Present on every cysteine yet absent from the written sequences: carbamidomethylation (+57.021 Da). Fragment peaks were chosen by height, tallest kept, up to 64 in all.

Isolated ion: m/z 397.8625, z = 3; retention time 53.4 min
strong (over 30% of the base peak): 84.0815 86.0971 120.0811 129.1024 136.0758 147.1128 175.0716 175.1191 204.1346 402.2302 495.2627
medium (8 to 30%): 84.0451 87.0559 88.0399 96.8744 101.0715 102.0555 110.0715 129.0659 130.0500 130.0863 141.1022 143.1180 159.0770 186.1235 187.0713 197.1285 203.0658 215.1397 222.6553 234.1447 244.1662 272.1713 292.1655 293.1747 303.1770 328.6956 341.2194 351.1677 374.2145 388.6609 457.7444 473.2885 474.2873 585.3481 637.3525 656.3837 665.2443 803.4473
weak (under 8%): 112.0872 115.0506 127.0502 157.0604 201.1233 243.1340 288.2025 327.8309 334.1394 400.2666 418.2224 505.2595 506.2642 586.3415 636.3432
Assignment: DSGEFAGQKPR
Conf.: firm
PTMs: none; Formula: C50H78N16O18; Mass error: -2.0 ppm; Matched intensity: 39%; Observed mass: 1190.566 Da; Stretches of unproven order: D1-S2, G3-E4, G7-Q8
Peak assignments: 84.0451 is immonium E-18, 84.0815 is immonium K-17, 88.0399 is a1, 101.0715 is immonium Q, 102.0555 is immonium E, 112.0872 is immonium R-17, 120.0811 is immonium F, 175.0716 is a2, 175.1191 is y1, 203.0658 is b2, 272.1713 is y2, 293.1747 is y5^2, 328.6956 is y6^2, 334.1394 is int GEF, 400.2666 is y3, 402.2302 is y7^2, 457.7444 is y8-18^2, 495.2627 is y9^2, 585.3481 is y5, 656.3837 is y6, 803.4473 is y7

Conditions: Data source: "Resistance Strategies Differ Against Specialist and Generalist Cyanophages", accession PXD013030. The sample was digested using trypsin. Setup: Q Exactive, HCD.